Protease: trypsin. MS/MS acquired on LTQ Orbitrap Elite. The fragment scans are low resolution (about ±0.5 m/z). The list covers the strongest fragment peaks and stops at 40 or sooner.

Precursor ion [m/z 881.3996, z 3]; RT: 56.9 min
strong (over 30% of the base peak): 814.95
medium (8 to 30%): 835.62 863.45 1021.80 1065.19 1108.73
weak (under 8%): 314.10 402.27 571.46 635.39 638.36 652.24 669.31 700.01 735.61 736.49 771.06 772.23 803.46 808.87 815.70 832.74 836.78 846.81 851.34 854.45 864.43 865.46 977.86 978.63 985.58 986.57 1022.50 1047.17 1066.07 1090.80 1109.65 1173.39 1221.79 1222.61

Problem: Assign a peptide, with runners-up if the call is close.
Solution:
1) EAPESSSGEVEAAEQRPGPVEDSER (0.99)

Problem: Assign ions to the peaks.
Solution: y9 (985.58); y12++ (700.01); y13++ (735.61); y14++ (771.06); y15++ (835.62); y18++ (977.86); y19++ (1021.80); y20++ (1065.19); y21++ (1108.73); y23++ (1221.79); y23+++ (814.95); y9 isotope (986.57)

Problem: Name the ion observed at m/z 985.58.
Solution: That's y9 at m/z 985.58, in other words the last 9 residues (PGPVEDSER), charge 1+.